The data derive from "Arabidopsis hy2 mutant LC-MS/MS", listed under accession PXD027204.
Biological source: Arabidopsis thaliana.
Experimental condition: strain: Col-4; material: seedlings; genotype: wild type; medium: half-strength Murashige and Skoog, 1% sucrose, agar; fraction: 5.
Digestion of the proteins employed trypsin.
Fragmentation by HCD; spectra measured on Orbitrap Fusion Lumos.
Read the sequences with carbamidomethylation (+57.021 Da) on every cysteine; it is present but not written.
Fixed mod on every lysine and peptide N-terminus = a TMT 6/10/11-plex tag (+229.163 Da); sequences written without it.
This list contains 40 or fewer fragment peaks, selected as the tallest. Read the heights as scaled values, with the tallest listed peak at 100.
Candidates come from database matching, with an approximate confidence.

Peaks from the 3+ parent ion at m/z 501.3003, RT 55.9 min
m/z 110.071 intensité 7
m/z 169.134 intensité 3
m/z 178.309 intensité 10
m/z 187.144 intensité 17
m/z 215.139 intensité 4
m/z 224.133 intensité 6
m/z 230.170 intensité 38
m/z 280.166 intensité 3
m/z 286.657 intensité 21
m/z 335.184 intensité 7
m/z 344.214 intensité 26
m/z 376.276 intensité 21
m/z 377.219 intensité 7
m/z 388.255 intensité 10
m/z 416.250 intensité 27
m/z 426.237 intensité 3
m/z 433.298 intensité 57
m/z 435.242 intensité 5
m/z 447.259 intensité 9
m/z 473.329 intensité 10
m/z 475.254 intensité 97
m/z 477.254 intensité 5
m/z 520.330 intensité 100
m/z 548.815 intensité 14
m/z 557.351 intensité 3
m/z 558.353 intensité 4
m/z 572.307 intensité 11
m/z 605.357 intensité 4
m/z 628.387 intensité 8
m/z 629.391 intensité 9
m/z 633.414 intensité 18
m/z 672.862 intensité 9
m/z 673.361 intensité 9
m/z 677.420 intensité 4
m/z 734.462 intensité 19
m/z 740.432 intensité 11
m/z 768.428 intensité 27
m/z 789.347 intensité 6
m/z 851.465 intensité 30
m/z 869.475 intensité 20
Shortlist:
#1 NMPPVTISGK [0.99]
Mods: only the fixed ones
Formula: C61[13C]8H118N14[15N]2O18S
Explained intensity: 72%
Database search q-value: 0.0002
Precursor neutral mass: 1500.879 Da
Order not fixed by the main ion series: P4-V5
Ions assigned: [(187.14, "int(TI-CO)"), (215.14, "int(TI)"), (230.17, "tag ion"), (344.21, "b1"), (376.28, "y1"), (433.30, "y2"), (447.26, "a2"), (475.25, "b2"), (520.33, "y3"), (572.31, "b3"), (633.41, "y4"), (734.46, "y5"), (740.43, "a5"), (768.43, "b5"), (851.47, "b6-H2O"), (869.48, "b6")]